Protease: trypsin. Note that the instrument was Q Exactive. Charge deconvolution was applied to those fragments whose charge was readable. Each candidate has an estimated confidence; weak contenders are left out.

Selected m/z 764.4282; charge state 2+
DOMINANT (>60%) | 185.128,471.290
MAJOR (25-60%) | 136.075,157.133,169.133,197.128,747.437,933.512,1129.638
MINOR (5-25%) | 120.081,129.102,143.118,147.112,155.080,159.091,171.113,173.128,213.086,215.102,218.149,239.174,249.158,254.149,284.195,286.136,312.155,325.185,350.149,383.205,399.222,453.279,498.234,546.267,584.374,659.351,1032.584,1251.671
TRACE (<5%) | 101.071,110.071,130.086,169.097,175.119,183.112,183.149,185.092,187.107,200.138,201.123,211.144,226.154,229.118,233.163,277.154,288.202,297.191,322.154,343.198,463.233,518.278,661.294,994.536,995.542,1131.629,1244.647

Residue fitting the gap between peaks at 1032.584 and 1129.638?
Peak-to-peak difference 97.054; matches proline (P), residue mass 97.053.

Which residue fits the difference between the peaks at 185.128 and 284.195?
gap=99.067; residue=valine (V); residue mass=99.068

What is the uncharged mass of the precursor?
First m/z − 1.00728, then × 2: 1526.842 Da.

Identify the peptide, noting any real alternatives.
LAVDPVWYLPGVAK (0.90)

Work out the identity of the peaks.
- y5, 471.290
- b2, 185.128
- a2, 157.133
- y8, 933.512
- internal-PV-CO, 169.133
- y10, 1129.638
- y7, 747.437
- internal-PV, 197.128
- Imm-Y, 136.075
- y6, 584.374
- internal-PVW, 383.205
- internal-PGV, 254.149
- internal-PVWY, 546.267
- Imm-W, 159.091
- b4, 399.222
- internal-VDP, 312.155
- internal-YL-CO, 249.158
- internal-PGVA, 325.185
- y2, 218.149
- y1-H2O, 129.102
- internal-PG, 155.080
- internal-PVWYL, 659.351
- internal-AVD, 286.136
- b3, 284.195
- y1, 147.112
- internal-VD, 215.102
- internal-WY, 350.149
- y9, 1032.584
- internal-AV, 171.113
- internal-AV-CO, 143.118
- internal-DP, 213.086
- internal-DPVW, 498.234
- internal-YL, 277.154
- internal-VD-CO, 187.107
- internal-WY-CO, 322.154
- y2-H2O, 200.138
- y1-NH3, 130.086
- internal-WYL, 463.233
- y2-NH3, 201.123
- internal-DP-CO, 185.092
- internal-LP-CO, 183.149
- internal-LP, 211.144

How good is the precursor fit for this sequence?
Error in ppm: -5.1 (calculated m/z 764.4321).

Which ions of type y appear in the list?
y1, y2, y5, y6, y7, y8, y9 and y10.

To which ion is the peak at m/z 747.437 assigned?
That's y7 at m/z 747.437, in other words the last 7 residues (YLPGVAK), charge 1+.

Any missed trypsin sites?
There are none.